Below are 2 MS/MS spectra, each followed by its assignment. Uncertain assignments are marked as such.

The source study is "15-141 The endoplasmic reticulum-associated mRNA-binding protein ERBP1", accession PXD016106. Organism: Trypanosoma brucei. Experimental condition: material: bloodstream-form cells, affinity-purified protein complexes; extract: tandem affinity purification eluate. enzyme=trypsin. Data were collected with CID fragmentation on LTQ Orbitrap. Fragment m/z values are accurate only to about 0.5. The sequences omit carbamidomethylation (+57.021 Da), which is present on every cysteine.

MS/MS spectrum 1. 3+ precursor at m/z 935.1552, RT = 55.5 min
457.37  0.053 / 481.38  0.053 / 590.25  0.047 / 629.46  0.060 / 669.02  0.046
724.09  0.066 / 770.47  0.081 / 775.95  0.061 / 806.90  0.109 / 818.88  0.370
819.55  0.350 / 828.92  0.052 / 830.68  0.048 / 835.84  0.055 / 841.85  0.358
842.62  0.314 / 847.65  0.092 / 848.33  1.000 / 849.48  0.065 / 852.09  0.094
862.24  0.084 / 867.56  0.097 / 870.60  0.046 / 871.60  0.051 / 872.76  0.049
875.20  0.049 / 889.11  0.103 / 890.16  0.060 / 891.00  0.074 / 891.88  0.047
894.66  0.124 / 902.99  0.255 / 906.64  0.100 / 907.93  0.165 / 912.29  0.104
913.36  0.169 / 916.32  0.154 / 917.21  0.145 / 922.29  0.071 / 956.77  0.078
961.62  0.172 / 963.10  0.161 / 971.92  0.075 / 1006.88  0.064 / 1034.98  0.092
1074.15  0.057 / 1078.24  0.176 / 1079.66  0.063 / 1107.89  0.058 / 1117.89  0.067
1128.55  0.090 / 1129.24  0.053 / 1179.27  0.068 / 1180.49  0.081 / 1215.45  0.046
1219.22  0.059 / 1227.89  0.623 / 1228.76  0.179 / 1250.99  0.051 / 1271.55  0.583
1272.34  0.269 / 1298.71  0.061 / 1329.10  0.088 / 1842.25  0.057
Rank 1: FLSPTTSGVNFFGGIDSLPPEHQLLK selected as M+2
Confidence in the match: 45%
Lower-ranked matches: FLSPTTSGVN[+0.9840]FFGGIDSLPPEHQLLK selected as M+1 [45%]
The 1 Da shift has two readings: isotope or deamidation.
Taxon: Trypanosoma brucei
Ion assignments (first sequence): y23++ = 1227.89 | b24++ or y24++ = 1271.55 | y23+++ = 818.88 | y24-H2O+++ = 841.85 | y20++ = 1078.24 | y8 = 961.62 | b18-H2O++ = 912.29 | y19++ = 1034.98 | y21++ = 1128.55 | y17++ = 956.77 | y22++ = 1179.27 | y13++ = 724.09 | b12 = 1298.71 | b6-H2O = 629.46 | y8++ = 481.38

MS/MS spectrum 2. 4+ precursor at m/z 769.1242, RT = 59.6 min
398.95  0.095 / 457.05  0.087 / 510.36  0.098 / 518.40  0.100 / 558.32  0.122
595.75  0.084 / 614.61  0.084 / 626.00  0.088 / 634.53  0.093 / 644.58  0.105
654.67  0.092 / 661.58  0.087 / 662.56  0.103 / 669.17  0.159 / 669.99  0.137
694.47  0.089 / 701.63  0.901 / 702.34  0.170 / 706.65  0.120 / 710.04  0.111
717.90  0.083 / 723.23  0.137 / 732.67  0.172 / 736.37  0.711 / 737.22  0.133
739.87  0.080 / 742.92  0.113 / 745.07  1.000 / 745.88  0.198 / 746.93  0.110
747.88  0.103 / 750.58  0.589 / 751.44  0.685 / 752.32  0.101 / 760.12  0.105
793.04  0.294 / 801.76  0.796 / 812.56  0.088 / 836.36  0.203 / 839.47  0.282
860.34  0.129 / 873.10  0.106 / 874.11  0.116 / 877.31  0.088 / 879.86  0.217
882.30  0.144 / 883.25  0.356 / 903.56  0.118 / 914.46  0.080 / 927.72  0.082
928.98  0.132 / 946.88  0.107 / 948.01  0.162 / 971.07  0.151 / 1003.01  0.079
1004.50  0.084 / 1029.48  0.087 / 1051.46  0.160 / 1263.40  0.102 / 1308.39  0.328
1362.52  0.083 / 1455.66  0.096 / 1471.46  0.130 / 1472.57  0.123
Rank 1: ALMLECEGFEQYISGVILHDETVYQK selected as M+1
Confidence in the match: 90%
Taxon: Trypanosoma brucei
Ion assignments: y13++ = 745.07 | y12++ = 701.63 | y14++ = 801.76 | y15++ = 883.25 | b11 = 1308.39 | b13++ or y14-NH3++ = 793.04 | b14++ = 836.36 | b9 = 1051.46 | b17++ = 971.07 | y7 = 882.30 | b12 = 1471.46 | b12 M+1 = 1472.57 | b5 = 558.32 | y19+++ = 742.92 | y16++ = 946.88 | y8++ = 510.36 | b16++ = 914.46